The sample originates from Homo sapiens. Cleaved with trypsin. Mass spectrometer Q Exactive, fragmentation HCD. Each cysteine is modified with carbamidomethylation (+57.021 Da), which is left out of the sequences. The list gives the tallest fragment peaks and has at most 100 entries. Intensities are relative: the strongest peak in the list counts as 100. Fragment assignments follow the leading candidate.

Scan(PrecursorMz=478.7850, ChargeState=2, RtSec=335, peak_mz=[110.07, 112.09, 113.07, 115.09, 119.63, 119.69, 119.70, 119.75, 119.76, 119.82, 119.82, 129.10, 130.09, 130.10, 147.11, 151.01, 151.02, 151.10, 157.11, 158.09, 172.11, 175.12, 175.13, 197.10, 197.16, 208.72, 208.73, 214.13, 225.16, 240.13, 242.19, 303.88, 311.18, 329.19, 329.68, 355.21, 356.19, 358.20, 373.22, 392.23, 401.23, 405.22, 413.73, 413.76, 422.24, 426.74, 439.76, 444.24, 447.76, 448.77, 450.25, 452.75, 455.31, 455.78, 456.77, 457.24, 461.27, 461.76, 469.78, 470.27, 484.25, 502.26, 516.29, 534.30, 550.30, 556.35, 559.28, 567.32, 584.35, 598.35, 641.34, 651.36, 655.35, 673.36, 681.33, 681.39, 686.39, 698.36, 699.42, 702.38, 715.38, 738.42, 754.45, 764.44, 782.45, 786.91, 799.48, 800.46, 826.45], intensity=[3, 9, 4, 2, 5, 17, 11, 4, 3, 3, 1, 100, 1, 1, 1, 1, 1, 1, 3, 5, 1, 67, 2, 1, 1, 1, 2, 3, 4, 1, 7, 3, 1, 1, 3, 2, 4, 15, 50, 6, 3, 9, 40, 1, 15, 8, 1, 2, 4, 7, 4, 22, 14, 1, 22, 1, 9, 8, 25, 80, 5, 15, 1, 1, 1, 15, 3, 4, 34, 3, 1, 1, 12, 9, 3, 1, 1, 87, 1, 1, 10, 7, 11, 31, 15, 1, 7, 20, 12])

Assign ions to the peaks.
y1 = 175.12, y3 = 373.22, y4 = 502.26, y5^2 = 329.68, y6 = 715.38, y6^2 = 358.20, y7^2 = 422.24, b2 = 242.19, b4 = 455.31, b5 = 584.35, b7 = 782.45, y1-H2O = 157.11, y1-NH3 = 158.09, y3-H2O = 355.21, y3-NH3 = 356.19, y4-H2O = 484.25, y5-NH3 = 641.34, y6-NH3 = 698.36, y7-NH3 = 826.45, y7-NH3^2 = 413.73, b2-NH3 = 225.16, b5-NH3 = 567.32, b7-H2O = 764.44, a5 = 556.35, a7 = 754.45, prec-H2O^2 = 469.78, prec-NH3^2 = 470.27, internal GR = 214.13, imm R-NH3 = 112.09

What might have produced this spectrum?
LKGREPTR
Conf.: 99%
Close rivals: nothing close

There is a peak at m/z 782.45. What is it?
That peak, m/z 782.45, is b7: the first 7 residues (LKGREPT), charge 1+.

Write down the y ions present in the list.
y1, y3, y4, y5, y6 and y7.